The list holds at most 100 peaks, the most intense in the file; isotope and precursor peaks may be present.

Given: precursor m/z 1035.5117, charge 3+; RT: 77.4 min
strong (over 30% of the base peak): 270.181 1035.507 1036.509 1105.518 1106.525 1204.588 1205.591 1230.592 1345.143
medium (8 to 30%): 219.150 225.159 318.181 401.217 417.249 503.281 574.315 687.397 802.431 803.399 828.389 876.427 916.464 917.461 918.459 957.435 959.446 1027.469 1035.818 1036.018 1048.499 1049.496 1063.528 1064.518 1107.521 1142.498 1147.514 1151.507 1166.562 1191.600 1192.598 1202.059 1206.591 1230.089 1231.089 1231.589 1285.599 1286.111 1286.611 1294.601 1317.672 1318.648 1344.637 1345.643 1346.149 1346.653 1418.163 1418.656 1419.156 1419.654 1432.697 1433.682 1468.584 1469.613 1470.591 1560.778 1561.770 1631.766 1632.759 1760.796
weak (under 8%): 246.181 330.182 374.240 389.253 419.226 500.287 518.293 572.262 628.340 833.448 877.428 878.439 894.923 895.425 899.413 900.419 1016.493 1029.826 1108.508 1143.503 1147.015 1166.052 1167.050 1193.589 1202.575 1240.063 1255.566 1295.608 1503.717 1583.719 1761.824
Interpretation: VAVFTQGANADAAKEAGADIVGMDDLAEQVK [confident, 99%]
Mods: none
Formula: C132H214N36O48S
Calculated monoisotopic mass: 3103.5132 Da
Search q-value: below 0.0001
Residues whose order the peaks leave open: V1-V3, G7-A8, N9-E15, V30-K31
Ions assigned: 246.181 (y2), 374.240 (y3), 503.281 (y4), 574.315 (y5), 687.397 (y6), 802.431 (y7), 917.461 (y8), 1048.499 (y9), 1105.518 (y10), 1204.588 (y11), 1317.672 (y12), 1432.697 (y13), 1503.717 (y14), 1560.778 (y15), 1631.766 (y16), 1166.052 (y23²⁺), 1230.089 (y25²⁺), 1344.637 (y27²⁺), 1418.163 (y28²⁺), 270.181 (b3), 417.249 (b4), 518.293 (b5), 1285.599 (y26-NH3²⁺), 500.287 (b5-H2O), 628.340 (b6-H2O), 828.389 (b18-NH3²⁺), 389.253 (a4), 1029.826 (precursor-NH3³⁺), 1035.507 (precursor³⁺), 318.181 (AVF internal), 419.226 (AVFT internal), 918.459 (y8 iso1), 1049.496 (y9 iso1), 1106.525 (y10 iso1), 1107.521 (y10 iso2), 1166.562 (y23²⁺ iso1), 1205.591 (y11 iso1), 1206.591 (y11 iso2), 1230.592 (y25²⁺ iso1), 1231.089 (y25²⁺ iso2), 1231.589 (y25²⁺ iso3), 1286.111 (y26-NH3²⁺ iso1), 1286.611 (y26-NH3²⁺ iso2), 1345.143 (y27²⁺ iso1), 1345.643 (y27²⁺ iso2), 1346.149 (y27²⁺ iso3), 1418.656 (y28²⁺ iso1), 1419.156 (y28²⁺ iso2), 1419.654 (y28²⁺ iso3), 1561.770 (y15 iso1), 1632.759 (y16 iso1)

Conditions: Cleaved with trypsin. Instrument: Q Exactive HF-X, HCD.